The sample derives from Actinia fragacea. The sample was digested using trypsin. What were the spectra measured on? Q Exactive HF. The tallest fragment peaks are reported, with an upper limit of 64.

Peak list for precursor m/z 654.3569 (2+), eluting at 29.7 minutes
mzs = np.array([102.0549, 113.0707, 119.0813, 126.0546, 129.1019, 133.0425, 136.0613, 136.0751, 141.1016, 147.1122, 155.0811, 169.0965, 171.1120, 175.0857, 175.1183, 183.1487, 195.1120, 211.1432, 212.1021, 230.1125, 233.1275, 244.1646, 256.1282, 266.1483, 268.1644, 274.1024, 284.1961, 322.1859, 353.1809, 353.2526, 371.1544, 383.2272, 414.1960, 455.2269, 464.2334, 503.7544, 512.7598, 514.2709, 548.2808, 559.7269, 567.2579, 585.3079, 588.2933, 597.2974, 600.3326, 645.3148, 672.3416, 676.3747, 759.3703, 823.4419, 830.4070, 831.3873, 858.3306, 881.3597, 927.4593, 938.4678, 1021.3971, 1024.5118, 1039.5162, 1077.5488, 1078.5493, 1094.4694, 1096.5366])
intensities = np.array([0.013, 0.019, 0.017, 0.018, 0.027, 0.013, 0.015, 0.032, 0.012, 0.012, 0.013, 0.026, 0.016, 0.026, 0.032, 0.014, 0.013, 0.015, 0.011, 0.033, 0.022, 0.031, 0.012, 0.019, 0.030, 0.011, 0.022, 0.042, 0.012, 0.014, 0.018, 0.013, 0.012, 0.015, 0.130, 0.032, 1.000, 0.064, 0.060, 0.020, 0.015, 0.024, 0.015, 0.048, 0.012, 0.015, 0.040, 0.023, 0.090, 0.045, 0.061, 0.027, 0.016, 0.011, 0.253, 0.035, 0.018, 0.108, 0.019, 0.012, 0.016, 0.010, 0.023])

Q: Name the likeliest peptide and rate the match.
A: LGLPPASSAPGNAR
Confidence: 0.99

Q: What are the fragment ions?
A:
| m/z | ion |
|---|---|
| 141.10 | PA-CO internal |
| 155.08 | PG internal |
| 169.10 | PA internal |
| 171.11 | b2 |
| 175.12 | y1 |
| 183.15 | LP-CO internal |
| 195.11 | PP internal |
| 211.14 | LP internal |
| 256.13 | PAS internal |
| 266.15 | PPA internal |
| 268.16 | GLP internal |
| 284.20 | b3 |
| 353.18 | PPAS internal |
| 414.20 | PASSA internal |
| 455.23 | y10-H2O++ |
| 464.23 | y10++ |
| 503.75 | y11-H2O++ |
| 512.76 | y11++ |
| 514.27 | y5 |
| 585.31 | y6 |
| 672.34 | y7 |
| 759.37 | y8 |
| 830.41 | y9 |
| 927.46 | y10 |
| 1024.51 | y11 |

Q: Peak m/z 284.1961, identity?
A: The ion at m/z 284.1961 is b3, corresponding to the first 3 residues (LGL), charge 1+.